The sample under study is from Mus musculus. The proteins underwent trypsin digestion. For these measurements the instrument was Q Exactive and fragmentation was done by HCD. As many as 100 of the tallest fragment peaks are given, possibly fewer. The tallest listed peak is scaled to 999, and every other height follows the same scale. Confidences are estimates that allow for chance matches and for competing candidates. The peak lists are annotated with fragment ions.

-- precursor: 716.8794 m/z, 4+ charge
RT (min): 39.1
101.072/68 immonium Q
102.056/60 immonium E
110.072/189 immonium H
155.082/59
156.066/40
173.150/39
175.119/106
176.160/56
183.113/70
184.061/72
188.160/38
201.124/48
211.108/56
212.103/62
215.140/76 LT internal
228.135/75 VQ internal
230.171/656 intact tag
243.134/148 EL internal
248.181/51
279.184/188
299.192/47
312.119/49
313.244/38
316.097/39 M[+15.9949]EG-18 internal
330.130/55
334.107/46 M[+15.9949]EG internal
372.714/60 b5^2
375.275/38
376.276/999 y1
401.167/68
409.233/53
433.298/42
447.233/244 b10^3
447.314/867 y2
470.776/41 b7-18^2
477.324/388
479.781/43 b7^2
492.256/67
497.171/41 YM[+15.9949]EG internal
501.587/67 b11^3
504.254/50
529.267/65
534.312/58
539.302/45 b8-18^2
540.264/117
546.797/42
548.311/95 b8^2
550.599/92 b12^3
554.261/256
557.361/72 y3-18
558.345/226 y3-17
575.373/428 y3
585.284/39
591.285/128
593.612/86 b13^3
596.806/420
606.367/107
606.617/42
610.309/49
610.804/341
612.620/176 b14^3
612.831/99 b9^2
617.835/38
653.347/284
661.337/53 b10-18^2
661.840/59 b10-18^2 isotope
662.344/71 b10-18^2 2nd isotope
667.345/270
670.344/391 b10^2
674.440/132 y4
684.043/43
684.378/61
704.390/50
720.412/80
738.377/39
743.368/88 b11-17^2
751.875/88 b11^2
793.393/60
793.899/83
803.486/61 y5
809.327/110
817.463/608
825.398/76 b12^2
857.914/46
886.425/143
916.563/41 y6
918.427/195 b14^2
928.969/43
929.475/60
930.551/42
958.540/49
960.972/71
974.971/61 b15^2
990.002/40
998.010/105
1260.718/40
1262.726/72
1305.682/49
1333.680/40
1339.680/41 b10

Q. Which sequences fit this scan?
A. [+229.1629]-RGATELTHEDYM[+15.9949]EGILEVQAK[+229.1629], probability 99%